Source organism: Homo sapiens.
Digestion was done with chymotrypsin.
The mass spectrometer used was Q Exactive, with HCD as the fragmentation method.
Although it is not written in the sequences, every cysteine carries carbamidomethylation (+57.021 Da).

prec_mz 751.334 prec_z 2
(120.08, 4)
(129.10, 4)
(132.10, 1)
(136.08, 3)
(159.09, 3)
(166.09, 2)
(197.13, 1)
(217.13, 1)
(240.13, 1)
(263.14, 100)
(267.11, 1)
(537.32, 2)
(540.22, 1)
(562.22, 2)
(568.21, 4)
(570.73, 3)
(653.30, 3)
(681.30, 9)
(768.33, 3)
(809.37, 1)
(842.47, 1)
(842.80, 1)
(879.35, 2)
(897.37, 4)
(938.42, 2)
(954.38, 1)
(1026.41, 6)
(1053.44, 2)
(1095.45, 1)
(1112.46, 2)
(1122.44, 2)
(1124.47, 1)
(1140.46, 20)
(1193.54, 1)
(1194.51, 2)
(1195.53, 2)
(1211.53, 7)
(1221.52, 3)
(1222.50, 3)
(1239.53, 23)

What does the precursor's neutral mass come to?
With 1.00728 as the proton mass, (m/z − 1.00728) × 2 = 1500.653 Da.

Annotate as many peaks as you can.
{"120.08": "F immonium", "159.09": "W immonium", "166.09": "y1", "197.13": "int(VP)", "263.14": "y2", "267.11": "int(EH)", "540.22": "a4", "562.22": "b9-NH3(2+)", "568.21": "b4", "570.73": "b9(2+)", "653.30": "a5", "681.30": "b5", "768.33": "b6", "897.37": "b7", "1026.41": "b8", "1112.46": "a9", "1122.44": "b9-H2O", "1140.46": "b9", "1211.53": "a10", "1221.52": "b10-H2O", "1222.50": "b10-NH3", "1239.53": "b10"}

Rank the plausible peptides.
WDEHLSEENVPF
Estimated probability: 99%